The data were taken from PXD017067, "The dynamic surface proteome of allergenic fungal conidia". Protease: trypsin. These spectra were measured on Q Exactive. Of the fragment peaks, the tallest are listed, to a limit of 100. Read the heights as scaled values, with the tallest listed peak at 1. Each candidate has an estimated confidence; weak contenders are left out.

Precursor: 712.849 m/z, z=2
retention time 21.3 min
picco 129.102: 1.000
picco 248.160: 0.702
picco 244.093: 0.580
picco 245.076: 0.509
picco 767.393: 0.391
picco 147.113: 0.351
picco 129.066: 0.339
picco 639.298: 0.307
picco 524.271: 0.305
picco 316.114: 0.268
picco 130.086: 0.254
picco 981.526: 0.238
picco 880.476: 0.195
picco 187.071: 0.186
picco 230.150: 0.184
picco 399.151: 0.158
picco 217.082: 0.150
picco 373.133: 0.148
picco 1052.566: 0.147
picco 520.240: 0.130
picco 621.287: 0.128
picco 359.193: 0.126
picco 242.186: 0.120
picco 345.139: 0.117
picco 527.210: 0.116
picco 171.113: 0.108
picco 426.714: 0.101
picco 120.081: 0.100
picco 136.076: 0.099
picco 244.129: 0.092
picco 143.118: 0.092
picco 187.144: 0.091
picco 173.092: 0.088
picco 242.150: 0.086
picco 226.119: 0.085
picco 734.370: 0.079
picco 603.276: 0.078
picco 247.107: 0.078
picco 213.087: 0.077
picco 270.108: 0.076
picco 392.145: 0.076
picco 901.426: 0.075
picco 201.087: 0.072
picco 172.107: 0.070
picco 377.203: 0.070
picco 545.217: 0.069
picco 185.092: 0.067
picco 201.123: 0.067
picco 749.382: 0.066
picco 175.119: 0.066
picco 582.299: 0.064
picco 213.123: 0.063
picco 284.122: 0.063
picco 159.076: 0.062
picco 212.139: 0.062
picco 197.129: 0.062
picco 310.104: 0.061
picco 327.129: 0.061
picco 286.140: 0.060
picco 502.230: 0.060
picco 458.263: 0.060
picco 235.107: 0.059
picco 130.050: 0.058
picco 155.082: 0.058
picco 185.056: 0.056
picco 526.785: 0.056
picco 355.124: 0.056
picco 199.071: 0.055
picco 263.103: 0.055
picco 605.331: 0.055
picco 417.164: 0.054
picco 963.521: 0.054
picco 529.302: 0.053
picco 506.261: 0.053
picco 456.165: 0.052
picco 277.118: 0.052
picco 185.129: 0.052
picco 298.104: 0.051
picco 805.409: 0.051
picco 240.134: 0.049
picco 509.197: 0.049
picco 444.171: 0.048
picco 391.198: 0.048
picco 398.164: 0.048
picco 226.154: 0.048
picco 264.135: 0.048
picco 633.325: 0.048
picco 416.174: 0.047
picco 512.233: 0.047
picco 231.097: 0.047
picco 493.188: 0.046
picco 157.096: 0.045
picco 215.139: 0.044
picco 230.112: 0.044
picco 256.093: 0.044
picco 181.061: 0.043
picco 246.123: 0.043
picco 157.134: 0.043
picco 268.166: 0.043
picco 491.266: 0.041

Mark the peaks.
| m/z | ion |
|---|---|
| 129.10 | y1-H2O |
| 248.16 | y2 |
| 244.09 | b3 |
| 245.08 | int(DE) |
| 767.39 | y6 |
| 147.11 | y1 |
| 129.07 | b2 |
| 639.30 | y5 |
| 524.27 | y4 |
| 316.11 | int(ADE) |
| 130.09 | y1-NH3 |
| 981.53 | y8 |
| 880.48 | y7 |
| 187.07 | int(AD) |
| 230.15 | y2-H2O |
| 217.08 | int(DE-CO) |
| 373.13 | b4 |
| 1052.57 | y9 |
| 520.24 | int(KDFE) |
| 621.29 | y5-H2O |
| 359.19 | y3-H2O |
| 242.19 | int(IK) |
| 345.14 | a4 |
| 527.21 | b6-H2O |
| 120.08 | F immonium |
| 244.13 | int(KD) |
| 187.14 | int(TI-CO) |
| 173.09 | int(AT) |
| 213.09 | int(ET-H2O) |
| 392.15 | int(DFE) |
| 901.43 | b9 |
| 201.09 | int(EA) |
| 377.20 | y3 |
| 545.22 | b6 |
| 749.38 | y6-H2O |
| 582.30 | y10-H2O++ |
| 159.08 | int(AD-CO) |
| 197.13 | int(TI-H2O) |
| 458.26 | int(TIKD) |
| 235.11 | int(DF-CO) |
| 155.08 | int(AT-H2O) |
| 526.79 | y9++ |
| 355.12 | b4-H2O |
| 263.10 | int(DF) |
| 417.16 | int(DEAT) |
| 963.52 | y8-H2O |
| 506.26 | y4-H2O |
| 277.12 | int(FE) |
| 298.10 | int(ADE-H2O) |
| 444.17 | b5 |
| 391.20 | int(KDF) |
| 416.17 | a5 |
| 231.10 | int(ET) |
| 215.14 | int(TI) |
| 491.27 | y8++ |

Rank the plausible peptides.
- GADEATIKDFETK - 99%

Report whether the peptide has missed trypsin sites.
It contains 1, located after K8.